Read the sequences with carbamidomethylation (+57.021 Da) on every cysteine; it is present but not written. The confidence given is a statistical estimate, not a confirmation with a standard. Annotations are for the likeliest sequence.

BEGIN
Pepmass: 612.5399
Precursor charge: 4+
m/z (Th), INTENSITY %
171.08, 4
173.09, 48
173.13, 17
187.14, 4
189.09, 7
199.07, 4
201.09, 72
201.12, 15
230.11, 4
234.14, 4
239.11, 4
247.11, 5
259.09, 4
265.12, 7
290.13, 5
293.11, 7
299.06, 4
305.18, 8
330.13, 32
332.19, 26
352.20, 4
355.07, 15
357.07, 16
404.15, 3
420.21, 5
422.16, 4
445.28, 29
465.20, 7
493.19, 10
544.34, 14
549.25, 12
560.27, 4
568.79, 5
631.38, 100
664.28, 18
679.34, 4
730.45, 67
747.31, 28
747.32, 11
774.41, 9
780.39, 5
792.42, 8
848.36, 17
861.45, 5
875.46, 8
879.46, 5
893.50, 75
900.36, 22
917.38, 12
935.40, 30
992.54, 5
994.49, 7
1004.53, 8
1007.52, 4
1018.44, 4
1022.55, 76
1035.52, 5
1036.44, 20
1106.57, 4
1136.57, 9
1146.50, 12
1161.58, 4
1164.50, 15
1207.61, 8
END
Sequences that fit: unknown

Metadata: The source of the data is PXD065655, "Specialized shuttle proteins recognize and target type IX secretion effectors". Species sampled: Flavobacterium johnsoniae. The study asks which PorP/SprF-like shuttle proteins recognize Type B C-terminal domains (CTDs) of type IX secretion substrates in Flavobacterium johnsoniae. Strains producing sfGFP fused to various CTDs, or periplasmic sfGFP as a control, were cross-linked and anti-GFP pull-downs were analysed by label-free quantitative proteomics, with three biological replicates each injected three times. Conditions of this sample: strain: CJ1827 (streptomycin-resistant derivative of ATCC 17061); material: cell lysate; medium: Casitone Yeast Extract (CYE); extract: anti-GFP co-immunoprecipitation after DSSO cross-linking. Proteolysis: trypsin. What were the spectra measured on? Q Exactive Plus. The software merged each recognised isotope cluster into one peak at charge 1.